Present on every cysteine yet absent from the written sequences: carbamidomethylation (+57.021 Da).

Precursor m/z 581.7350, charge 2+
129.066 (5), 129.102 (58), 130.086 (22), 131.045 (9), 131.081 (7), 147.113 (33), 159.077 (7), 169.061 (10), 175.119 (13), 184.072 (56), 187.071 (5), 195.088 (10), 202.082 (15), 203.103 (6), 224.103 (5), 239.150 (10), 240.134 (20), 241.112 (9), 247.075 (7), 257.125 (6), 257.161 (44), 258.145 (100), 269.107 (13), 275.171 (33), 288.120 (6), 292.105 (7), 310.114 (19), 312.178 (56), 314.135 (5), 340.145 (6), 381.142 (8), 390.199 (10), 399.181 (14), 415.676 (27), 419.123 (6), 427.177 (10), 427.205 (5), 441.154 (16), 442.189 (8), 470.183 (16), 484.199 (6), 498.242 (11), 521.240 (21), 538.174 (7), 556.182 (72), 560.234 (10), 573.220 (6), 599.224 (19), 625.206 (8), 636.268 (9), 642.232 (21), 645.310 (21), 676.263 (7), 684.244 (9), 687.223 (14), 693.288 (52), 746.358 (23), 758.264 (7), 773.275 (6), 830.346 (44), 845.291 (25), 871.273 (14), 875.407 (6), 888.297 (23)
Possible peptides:
1. (carb)-SAMHGDMDQK (confidence 0.99)
Modifications: carbamylation on the N-terminus
Chemical formula: C44H71N15O18S2
Error: +1.0 ppm
Backbone bonds with an ion: 9 of 9
Precursor neutral mass: 1161.455 Da
Assignments: 258.145 = y2-17; 129.102 = y1-18; 184.072 = b2-18; 693.288 = y6; 257.161 = y2-18; 830.346 = y7; 147.113 = y1; 275.171 = y2; 415.676 = y7^2+; 888.297 = b8; 130.086 = y1-17; 521.240 = y4; 642.232 = b6; 310.114 = int HGD; 441.154 = int MHGD; 470.183 = b4; 202.082 = b2; 269.107 = int MH; 390.199 = y3; 195.088 = int HG; 131.045 = b1; 636.268 = y5; 241.112 = int MH-28; 442.189 = a4; 247.075 = int DM; 676.263 = y6-17; 573.220 = precursor-17^2+; 419.123 = int GDMD; 340.145 = int AMH; 773.275 = b7

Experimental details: The sample originates from Homo sapiens. Sample details: clinical group: histologically normal; time: adult; material: monocytes; extract: basic reversed-phase peptide fractionation; method: basic reversed-phase fractionation, LTQ Orbitrap Elite; fraction: 06. Fragmentation mode: HCD.